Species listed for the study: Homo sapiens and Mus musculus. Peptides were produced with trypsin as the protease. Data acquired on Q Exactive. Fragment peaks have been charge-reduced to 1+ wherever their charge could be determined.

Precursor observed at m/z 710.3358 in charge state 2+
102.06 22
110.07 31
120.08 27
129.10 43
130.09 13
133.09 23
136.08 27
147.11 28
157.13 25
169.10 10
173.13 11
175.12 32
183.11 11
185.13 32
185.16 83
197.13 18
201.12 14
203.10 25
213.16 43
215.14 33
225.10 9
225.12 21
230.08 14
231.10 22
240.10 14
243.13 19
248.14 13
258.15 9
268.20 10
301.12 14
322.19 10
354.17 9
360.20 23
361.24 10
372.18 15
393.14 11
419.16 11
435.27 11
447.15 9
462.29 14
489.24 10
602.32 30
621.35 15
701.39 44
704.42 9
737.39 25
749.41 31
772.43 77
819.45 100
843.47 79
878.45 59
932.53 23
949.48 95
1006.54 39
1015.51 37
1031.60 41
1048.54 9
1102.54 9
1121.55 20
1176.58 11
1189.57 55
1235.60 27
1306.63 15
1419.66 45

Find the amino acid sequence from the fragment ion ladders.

The precursor's neutral mass is 1418.657 Da, given m/z 710.3358 and charge 2+.

The y ladder begins at 19.018 (water plus a proton) and is read from the C-terminus:
y1 175.12: +156.10 = R
y2 322.19: +147.07 = F
y3 435.27: +113.08 = L/I
y4 621.35: +186.08 = W
y5 749.41: +128.06 = Q
y6 878.45: +129.04 = E
y7 1015.51: +137.06 = H
y8 1102.54: +87.03 = S
y9 1189.57: +87.03 = S
Last y -> MH+ (whole peptide): 230.09 = a mass that would fit E + T, or M + V

Combined: {230.09}SSHEQWLFR. These steps give only the mass of each gap. Any L could be I.

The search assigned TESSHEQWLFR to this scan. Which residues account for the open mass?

230.09 Da is TE, whose residues add up to 230.090.
Whole peptide: calculated 1418.658 Da, measured 1418.657.

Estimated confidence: 0.99
Assigned peaks: 102.06 E immonium, 110.07 H immonium, 120.08 F immonium, 175.12 y1, 203.10 a2, 231.10 b2, 322.19 y2, 435.27 y3, 621.35 y4, 749.41 y5, 878.45 y6, 1015.51 y7, 1102.54 y8, 1189.57 y9, 1419.66 prec